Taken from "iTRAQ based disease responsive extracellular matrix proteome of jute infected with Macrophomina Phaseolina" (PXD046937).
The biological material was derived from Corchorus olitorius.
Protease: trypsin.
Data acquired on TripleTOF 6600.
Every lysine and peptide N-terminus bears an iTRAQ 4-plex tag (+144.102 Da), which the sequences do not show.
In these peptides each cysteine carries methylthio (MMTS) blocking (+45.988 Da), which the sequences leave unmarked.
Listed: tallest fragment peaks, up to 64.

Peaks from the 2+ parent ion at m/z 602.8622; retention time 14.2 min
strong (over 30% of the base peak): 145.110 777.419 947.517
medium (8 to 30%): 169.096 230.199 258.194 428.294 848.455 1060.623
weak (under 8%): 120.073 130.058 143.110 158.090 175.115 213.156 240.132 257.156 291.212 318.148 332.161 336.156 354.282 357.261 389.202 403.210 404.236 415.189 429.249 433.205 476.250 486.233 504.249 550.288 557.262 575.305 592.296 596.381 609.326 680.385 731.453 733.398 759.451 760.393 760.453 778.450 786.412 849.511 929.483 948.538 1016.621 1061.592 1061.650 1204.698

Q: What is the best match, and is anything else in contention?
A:
1. LVAPAYTAVR (high, 99%)

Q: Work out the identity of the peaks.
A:
175.115	y1
609.326	y5
680.385	y6
777.419	y7
848.455	y8
947.517	y9
258.194	b1
357.261	b2
428.294	b3
596.381	b5
759.451	b6
158.090	y1-NH3
257.156	y2-NH3
429.249	y4-NH3
592.296	y5-NH3
760.393	y7-NH3
230.199	a1
731.453	a6
169.096	int. AP
240.132	int. APA
433.205	int. PAYT

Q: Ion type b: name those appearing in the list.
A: b1, b2, b3, b5 and b6.

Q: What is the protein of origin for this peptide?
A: Peptidase A1 (COLO4_20668, A0A1R3IXS2), residues 318 to 327.

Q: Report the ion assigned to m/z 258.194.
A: The peak at m/z 258.194 belongs to b1, i.e. the first residue (L), charge 1+.

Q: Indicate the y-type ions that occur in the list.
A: y1, y5, y6, y7, y8 and y9.